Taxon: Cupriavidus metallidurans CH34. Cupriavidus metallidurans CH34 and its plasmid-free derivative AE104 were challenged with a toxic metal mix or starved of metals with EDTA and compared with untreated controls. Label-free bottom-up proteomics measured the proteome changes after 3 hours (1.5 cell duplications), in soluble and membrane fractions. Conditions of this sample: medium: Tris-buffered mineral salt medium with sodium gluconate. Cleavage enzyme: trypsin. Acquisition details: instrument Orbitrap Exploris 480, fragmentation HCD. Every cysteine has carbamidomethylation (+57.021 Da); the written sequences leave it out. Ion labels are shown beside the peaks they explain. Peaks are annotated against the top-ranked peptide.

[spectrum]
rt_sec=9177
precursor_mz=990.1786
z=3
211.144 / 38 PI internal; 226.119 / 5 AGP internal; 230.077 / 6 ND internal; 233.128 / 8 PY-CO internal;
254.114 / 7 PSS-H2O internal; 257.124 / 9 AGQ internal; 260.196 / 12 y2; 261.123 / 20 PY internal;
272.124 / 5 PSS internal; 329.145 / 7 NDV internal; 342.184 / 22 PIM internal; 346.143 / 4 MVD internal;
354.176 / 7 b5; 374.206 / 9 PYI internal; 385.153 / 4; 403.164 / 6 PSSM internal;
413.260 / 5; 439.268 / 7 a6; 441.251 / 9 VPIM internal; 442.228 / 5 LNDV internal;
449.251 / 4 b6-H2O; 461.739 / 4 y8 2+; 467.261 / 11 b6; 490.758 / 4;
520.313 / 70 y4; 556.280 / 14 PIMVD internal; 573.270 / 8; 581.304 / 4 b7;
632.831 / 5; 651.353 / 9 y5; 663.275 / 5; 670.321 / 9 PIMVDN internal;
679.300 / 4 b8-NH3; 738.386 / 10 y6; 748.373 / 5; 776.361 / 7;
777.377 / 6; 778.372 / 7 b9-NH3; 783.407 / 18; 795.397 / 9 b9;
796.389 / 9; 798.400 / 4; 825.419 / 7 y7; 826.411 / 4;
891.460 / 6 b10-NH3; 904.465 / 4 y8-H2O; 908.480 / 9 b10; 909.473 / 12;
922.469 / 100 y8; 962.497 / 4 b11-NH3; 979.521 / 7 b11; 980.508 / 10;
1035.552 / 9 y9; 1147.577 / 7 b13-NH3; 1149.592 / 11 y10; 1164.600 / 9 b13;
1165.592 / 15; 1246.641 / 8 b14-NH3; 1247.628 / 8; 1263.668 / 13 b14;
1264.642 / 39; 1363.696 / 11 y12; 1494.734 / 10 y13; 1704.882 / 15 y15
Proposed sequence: GAGPALNDVLAGQVPIMVDNLPSSMPYIK as its M+1 isotope, probability 20%; else GAGPALNDVLAGQ[Deamidated]VPIMVDNLPSSMPYIK, probability 20%; else GAGPALN[Deamidated]DVLAGQVPIMVDNLPSSMPYIK, probability 15%
Observed mass: 2967.514 Da (M+1 peak)